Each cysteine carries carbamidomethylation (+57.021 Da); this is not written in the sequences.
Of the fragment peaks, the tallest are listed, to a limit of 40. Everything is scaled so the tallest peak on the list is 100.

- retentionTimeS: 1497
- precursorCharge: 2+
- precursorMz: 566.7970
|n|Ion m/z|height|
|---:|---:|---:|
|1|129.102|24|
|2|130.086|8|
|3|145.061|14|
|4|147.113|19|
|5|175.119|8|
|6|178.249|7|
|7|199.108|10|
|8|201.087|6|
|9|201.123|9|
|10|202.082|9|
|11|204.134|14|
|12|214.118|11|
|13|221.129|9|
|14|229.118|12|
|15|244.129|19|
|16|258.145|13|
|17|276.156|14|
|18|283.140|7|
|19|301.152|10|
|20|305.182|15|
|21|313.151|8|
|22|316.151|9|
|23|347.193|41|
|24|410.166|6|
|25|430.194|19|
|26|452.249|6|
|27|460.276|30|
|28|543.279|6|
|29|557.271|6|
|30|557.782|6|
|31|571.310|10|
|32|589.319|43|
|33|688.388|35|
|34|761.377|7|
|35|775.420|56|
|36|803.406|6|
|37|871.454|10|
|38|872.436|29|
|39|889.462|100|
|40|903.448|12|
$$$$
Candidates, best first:
#1 SGVNSVEIAEK	99%
Mods: none; Calculated mass: 1131.5772 Da; Mass error: +2.0 ppm; Explained intensity: 82%; Bond coverage: 9 of 10; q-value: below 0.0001
Ion assignments: 889.462: y8, 775.420: y7, 589.319: y5, 347.193: y3, 688.388: y6, 460.276: y4, 872.436: y8-NH3, 129.102: y1-H2O, 244.129: b3, 147.113: y1, 430.194: NSVE internal, 145.061: b2, 276.156: y2, 258.145: y2-H2O, 229.118: VE internal, 214.118: VN internal, 571.310: y5-H2O, 871.454: y8-H2O, 301.152: VNS internal, 202.082: NS internal, 316.151: SVE internal, 201.123: VE-CO internal, 130.086: y1-NH3, 283.140: VNS-H2O internal, 201.087: AE internal

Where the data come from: Taxonomy: Moorella thermoacetica ATCC 39073. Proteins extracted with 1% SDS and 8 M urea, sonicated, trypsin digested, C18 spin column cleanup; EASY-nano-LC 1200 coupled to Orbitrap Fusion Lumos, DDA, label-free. The peptides result from digestion with trypsin. Tandem mass spectra were obtained on Orbitrap Fusion Lumos by means of HCD fragmentation.